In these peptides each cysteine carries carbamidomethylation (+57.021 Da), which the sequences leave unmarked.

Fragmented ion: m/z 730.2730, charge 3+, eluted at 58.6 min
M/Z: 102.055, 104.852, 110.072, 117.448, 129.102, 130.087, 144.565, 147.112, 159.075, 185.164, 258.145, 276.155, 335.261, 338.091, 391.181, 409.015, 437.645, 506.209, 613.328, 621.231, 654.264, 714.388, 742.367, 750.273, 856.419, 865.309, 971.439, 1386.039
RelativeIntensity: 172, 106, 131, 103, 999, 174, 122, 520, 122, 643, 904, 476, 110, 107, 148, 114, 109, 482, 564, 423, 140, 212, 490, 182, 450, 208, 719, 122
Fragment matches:
* 129.102 = y1-H2O
* 258.145 = y2-H2O
* 971.439 = b8
* 185.164 = a2
* 613.328 = b5
* 147.112 = y1
* 742.367 = b6
* 506.209 = y4
* 276.155 = y2
* 856.419 = b7
* 621.231 = y5
* 865.309 = y7
* 750.273 = y6
* 130.087 = y1-NH3
* 102.055 = immonium E
* 391.181 = y3
Putative peptide: LVREDENDAS[Phospho]DDEDDDEK (0.99)
Intensity explained: 83%
Bonds covered: 11 of 17
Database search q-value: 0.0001
Protein: PAX3- and PAX7-binding protein 1 (PAXBP1, Q9Y5B6)
Residues: 253-270
Organism: Homo sapiens

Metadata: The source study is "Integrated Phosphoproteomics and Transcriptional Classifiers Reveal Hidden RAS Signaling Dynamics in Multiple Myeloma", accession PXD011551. Sampled organism(s): Homo sapiens. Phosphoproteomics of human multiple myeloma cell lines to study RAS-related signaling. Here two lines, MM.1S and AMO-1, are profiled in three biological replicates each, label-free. Proteins were subjected to digestion with trypsin. Acquisition: HCD on Q Exactive Plus.